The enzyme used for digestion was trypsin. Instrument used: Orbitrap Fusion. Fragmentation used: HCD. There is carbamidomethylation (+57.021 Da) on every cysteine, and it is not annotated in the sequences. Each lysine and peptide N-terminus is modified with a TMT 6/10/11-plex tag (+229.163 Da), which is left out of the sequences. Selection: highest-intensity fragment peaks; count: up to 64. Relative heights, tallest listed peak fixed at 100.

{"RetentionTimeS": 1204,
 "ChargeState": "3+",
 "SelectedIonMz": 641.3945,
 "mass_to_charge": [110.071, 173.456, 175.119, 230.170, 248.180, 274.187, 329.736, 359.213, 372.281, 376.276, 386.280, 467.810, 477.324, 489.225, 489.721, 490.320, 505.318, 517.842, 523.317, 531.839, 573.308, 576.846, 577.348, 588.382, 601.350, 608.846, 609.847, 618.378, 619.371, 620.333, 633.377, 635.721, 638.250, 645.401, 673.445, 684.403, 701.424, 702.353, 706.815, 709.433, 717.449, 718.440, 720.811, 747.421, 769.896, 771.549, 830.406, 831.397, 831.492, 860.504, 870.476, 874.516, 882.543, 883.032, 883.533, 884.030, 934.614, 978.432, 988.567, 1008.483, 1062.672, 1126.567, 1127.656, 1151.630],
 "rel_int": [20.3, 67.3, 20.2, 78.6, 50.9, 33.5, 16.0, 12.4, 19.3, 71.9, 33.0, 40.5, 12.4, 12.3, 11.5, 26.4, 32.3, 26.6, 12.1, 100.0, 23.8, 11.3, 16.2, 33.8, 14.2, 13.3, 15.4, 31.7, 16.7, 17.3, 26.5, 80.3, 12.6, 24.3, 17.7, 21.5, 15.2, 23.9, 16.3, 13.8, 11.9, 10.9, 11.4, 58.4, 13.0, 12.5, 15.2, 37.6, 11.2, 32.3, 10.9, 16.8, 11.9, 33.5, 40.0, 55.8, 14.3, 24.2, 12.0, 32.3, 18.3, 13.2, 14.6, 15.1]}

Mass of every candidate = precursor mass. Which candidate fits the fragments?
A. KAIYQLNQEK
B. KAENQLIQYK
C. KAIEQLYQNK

KAIYQLNQEK, choice A.

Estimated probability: 99%
Fragment matches: cleaved tag (230.170), b(2)++ (329.736), y(1) (376.276), b(3)++ (386.280), b(4)++ (467.810), y(2) (505.318), b(5)++ (531.839), b(6)++ (588.382), y(3) (633.377), precursor-NH3+++ (635.721), b(7)++ (645.401), b(8)++ (709.433), y(4) (747.421), b(3) (771.549), y(5) (860.504), b(4) (934.614), y(6) (988.567), b(5) (1062.672), y(7) (1151.630)